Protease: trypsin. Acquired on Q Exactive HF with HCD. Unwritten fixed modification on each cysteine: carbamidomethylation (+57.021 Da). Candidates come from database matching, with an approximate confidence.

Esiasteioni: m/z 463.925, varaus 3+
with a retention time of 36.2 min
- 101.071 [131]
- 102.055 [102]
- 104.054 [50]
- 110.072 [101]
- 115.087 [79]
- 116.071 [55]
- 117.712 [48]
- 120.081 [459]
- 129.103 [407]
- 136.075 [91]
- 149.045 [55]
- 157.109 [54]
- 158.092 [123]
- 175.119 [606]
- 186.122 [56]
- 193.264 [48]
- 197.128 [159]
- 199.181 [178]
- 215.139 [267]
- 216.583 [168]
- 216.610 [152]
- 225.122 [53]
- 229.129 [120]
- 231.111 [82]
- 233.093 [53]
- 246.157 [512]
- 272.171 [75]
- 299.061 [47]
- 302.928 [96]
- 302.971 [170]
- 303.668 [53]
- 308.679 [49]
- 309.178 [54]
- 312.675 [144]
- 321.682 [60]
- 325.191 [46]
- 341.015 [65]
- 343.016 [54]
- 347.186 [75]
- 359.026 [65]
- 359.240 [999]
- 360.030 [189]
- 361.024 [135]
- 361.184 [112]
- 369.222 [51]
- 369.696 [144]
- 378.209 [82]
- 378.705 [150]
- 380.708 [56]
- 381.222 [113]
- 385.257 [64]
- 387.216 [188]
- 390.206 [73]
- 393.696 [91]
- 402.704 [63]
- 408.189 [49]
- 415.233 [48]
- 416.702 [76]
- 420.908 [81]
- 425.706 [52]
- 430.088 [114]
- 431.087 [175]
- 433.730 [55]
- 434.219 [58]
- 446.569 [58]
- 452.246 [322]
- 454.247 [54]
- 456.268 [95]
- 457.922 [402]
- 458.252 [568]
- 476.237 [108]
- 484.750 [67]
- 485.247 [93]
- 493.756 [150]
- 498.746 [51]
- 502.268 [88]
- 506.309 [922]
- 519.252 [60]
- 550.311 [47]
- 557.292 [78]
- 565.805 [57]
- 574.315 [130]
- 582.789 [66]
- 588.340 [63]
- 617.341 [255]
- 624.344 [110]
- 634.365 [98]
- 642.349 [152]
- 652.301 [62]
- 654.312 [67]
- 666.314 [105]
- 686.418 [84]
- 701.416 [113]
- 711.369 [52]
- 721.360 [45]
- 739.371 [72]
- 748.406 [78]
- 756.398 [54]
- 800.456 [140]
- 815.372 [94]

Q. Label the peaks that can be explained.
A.
immonium Q	101.071
a1	102.055
immonium F	120.081
y1-H2O	157.109
y1-NH3	158.092
y1	175.119
a2	215.139
b2-H2O	225.122
y2-NH3	229.129
y2	246.157
y5-NH3++	309.178
b5-H2O++	312.675
b5++	321.682
y3	359.240
b6-H2O++	369.696
b6++	378.705
b3-H2O	381.222
y10+++	420.908
b7-H2O++	433.730
b7-NH3++	434.219
p-H2O+++	457.922
p-NH3+++	458.252
y4	506.309
y9-NH3++	565.805
y9++	574.315
y5-NH3	617.341
b5-H2O	624.344
y5	634.365
b5	642.349
b6-NH3	739.371
y6	748.406
b6	756.398

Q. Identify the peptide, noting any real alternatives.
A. EIRKDNQFLAR
Probability: 99%